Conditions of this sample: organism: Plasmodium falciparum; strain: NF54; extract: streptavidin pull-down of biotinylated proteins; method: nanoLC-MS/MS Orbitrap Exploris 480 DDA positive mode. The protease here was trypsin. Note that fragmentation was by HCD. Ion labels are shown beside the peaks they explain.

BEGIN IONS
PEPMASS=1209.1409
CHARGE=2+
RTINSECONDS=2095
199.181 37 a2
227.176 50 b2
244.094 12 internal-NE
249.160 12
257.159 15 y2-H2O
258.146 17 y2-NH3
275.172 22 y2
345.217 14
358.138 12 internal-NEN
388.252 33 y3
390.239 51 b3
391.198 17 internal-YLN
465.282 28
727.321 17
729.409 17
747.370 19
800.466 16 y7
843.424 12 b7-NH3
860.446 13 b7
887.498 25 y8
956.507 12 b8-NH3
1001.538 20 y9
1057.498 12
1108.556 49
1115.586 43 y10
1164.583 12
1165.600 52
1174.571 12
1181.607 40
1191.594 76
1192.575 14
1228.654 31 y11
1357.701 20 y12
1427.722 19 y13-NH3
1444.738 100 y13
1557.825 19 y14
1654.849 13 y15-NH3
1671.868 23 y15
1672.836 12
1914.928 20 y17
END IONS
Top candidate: IIYLNENISELNNSANNIIQK
ID confidence: 99%
Mods: none
Elemental formula: C105H173N29O36
Intensity explained: 63%
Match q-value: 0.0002
Stretches of unproven order: N5-E6, A15-I18, Q20-K21